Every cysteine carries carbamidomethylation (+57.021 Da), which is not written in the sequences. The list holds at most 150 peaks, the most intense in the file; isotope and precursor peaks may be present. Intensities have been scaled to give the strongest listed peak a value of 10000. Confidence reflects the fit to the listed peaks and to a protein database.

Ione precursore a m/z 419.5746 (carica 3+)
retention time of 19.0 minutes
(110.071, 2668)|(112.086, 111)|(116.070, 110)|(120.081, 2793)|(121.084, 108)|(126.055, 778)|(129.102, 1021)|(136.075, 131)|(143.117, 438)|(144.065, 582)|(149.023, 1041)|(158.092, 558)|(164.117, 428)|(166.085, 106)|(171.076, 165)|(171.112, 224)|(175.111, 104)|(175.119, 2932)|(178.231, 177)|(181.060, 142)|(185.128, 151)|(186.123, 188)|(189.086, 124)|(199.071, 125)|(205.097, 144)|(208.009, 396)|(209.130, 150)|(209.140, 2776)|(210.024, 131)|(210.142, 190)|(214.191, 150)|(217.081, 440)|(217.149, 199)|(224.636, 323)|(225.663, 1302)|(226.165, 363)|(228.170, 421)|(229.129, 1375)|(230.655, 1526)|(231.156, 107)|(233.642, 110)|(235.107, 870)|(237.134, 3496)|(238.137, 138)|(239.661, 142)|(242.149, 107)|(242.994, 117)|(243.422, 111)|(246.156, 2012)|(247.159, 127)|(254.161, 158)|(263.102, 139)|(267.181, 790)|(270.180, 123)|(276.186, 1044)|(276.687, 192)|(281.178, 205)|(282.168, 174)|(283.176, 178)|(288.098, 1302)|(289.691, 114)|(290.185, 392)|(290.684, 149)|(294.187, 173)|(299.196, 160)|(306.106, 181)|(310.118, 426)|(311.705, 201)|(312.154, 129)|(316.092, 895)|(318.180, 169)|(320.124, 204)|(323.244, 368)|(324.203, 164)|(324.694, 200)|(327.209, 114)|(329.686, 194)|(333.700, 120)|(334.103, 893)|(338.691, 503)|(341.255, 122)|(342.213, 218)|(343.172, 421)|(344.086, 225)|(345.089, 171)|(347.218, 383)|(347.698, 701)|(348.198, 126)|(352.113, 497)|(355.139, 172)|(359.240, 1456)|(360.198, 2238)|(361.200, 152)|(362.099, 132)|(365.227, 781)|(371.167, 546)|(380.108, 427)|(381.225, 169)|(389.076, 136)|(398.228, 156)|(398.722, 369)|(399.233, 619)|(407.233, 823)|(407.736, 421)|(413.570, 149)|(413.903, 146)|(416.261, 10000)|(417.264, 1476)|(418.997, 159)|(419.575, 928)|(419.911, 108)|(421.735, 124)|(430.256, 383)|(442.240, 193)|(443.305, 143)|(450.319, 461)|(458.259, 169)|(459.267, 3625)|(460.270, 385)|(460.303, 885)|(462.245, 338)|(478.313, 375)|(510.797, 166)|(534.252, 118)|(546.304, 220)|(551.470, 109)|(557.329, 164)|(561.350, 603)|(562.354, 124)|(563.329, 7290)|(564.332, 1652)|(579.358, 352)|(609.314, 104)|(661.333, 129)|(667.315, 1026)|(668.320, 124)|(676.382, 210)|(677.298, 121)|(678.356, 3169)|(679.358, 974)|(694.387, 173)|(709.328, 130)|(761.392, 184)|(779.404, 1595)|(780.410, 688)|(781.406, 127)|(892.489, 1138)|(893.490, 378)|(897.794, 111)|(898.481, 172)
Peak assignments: [(175.119, "y1+ +R"), (246.156, "y2+ +A"), (359.240, "y3+ +L"), (416.261, "y4+ +G"), (563.329, "y5+ +F"), (282.168, "y5++"), (678.356, "y6+ +D"), (779.404, "y7+ +T"), (892.489, "y8+ +I"), (510.797, "y9++ +K"), (237.134, "b2+ +HV"), (365.227, "b3+ +K"), (478.313, "b4+ +I"), (239.661, "b4++"), (579.358, "b5+ +T"), (290.185, "b5++"), (694.387, "b6+ +D"), (347.698, "b6++"), (898.481, "b8+ +FG"), (158.092, "y1-NH3+"), (229.129, "y2-NH3+"), (342.213, "y3-NH3+"), (399.233, "y4-NH3+"), (546.304, "y5-NH3+"), (661.333, "y6-NH3+"), (761.392, "y7-H2O+"), (347.218, "b3-H2O+"), (460.303, "b4-H2O+"), (230.655, "b4-H2O++"), (561.350, "b5-H2O+"), (281.178, "b5-H2O++"), (676.382, "b6-H2O+"), (338.691, "b6-H2O++"), (209.140, "a2+"), (450.319, "a4+"), (413.570, "precursor-H2O+++"), (419.575, "precursor+++"), (143.117, "internal-GL-CO"), (171.112, "internal-GL"), (185.128, "internal-LA"), (189.086, "internal-TD-CO"), (199.071, "internal-TD-H2O"), (205.097, "internal-FG"), (217.081, "internal-TD"), (228.170, "internal-VK"), (235.107, "internal-DF-CO"), (242.149, "internal-GLA"), (263.102, "internal-DF"), (318.180, "internal-FGL"), (320.124, "internal-DFG"), (341.255, "internal-VKI"), (458.259, "internal-KITD"), (110.071, "imm(H)"), (112.086, "imm(R-NH3)"), (120.081, "imm(F)"), (121.084, "imm(F) isotope"), (210.142, "a2+ isotope"), (231.156, "b4-H2O++ isotope"), (238.137, "b2+ isotope"), (247.159, "y2+ isotope"), (290.684, "b5++ isotope"), (348.198, "b6++ isotope"), (413.903, "precursor-H2O+++ isotope"), (417.264, "y4+ isotope"), (419.911, "precursor+++ isotope"), (562.354, "b5-H2O+ isotope"), (564.332, "y5+ isotope"), (679.358, "y6+ isotope"), (780.410, "y7+ isotope"), (781.406, "y7+ 2nd isotope"), (893.490, "y8+ isotope")]
ID: HVKITDFGLAR
Estimated confidence: 99%
Modifications: none; Calculated monoisotopic mass: 1255.7037 Da; Peptide ends: one end was not made by the enzyme; Stretches of unproven order: H1-V2

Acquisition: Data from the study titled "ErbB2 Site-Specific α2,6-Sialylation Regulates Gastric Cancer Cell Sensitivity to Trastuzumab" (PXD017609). Taxon: Homo sapiens. Proteolysis was carried out with trypsin. The instrument was Orbitrap Fusion, and the fragmentation method was HCD.